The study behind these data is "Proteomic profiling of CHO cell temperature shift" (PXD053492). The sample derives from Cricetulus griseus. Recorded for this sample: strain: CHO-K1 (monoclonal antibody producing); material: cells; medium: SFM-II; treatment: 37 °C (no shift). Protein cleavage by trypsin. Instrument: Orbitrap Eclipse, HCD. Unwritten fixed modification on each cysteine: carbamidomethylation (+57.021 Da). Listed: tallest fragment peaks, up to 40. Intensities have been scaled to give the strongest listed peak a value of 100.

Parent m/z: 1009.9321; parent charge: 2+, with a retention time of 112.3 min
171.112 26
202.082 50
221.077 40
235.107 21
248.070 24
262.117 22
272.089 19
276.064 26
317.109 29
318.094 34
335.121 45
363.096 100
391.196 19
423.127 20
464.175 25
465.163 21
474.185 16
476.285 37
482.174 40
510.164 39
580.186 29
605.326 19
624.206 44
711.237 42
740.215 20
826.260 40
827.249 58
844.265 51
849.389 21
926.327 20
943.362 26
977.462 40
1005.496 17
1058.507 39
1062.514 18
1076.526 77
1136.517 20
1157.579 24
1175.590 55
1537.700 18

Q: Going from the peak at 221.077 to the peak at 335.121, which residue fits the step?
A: Difference 114.044, in line with asparagine (N) (residue mass 114.043).

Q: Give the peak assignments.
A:
  221.08 y2
  335.12 y3
  844.27 y7
  943.36 y8
  171.11 b2
  605.33 b6
  849.39 b8
  977.46 b9
  1076.53 b10
  1175.59 b11
  1537.70 b14
  317.11 y3-18
  318.09 y3-17
  464.18 y4-18
  465.16 y4-17
  580.19 y5-17
  740.22 y6-17
  826.26 y7-18
  827.25 y7-17
  926.33 y8-17
  1058.51 b10-18
  1157.58 b11-18
  202.08 internal NS
  248.07 internal SC
  262.12 internal FN
  276.06 internal CD
  363.10 internal SCD
  474.19 internal TEDQ
  510.16 internal SCDF

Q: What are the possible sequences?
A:
#1 GILGYTEDQVVSCDFNSD | firm, 99%

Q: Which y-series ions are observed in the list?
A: y2, y3, y7 and y8.

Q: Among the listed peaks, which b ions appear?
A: b2, b6, b8, b9, b10, b11 and b14.

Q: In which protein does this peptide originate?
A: Glyceraldehyde-3-phosphate dehydrogenase (GAPDH, P17244), residues 270 to 287; the same sequence is also encoded elsewhere (other genes: 21).